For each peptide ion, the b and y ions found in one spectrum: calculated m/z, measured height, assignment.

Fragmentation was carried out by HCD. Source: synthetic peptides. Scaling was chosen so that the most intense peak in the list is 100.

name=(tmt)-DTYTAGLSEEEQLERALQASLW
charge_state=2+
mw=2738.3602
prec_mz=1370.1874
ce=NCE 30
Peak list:
1268.142   100 = b21++,
1211.600   60 = b20++,
345.197   40 = b1+,
1132.566   40 = b18++,
1168.084   40 = b19++,
951.498   20 = b7+

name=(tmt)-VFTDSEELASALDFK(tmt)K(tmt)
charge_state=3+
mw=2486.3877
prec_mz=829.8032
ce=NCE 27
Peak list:
440.805   100 = y3++,
376.276   50 = y1+,
1037.499   42 = b7+,
692.382   39 = b4+,
329.239   37 = b1+,
898.514   37 = y12++,
1080.085   29 = y15++,
995.629   24 = y4+,
476.307   16 = b2+,
633.895   16 = y7++,
790.477   16 = y10++,
880.602   16 = y3+,
908.456   16 = b6+,
1006.551   16 = y14++,
669.413   13 = y8++,
1108.713   13 = y5+,
1150.583   13 = b8+,
1266.782   13 = y7+,
1607.800   13 = b13+,
498.318   11 = y4++,
554.860   11 = y5++,
590.379   11 = y6++,
725.955   11 = y9++,
1056.567   11 = b15++,
1179.750   11 = y6+,
1221.620   11 = b9+,
733.534   8 = y2+,
956.027   8 = y13++,
1337.819   8 = y8+,
367.270   5 = y2++,
779.414   5 = b5+,
1308.652   5 = b10+

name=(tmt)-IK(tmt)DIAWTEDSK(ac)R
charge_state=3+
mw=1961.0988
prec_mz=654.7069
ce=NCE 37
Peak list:
408.273   100 = b3++,
432.257   35 = y3+,
500.334   25 = b5++,
175.119   20 = y1+,
464.815   17 = b4++,
765.932   16 = b9++,
593.373   11 = b6++,
777.374   11 = y6+,
963.453   9 = y7+,
1147.574   9 = y9+,
1034.490   8 = y8+,
547.283   7 = y4+,
343.254   6 = b1+,
643.897   6 = b7++,
810.433   6 = y11++,
676.326   5 = y5+,
350.760   4 = b2++,
708.419   4 = b8++,
815.539   4 = b3+,
894.501   4 = b11++,
809.448   3 = b10++,
1262.601   1 = y10+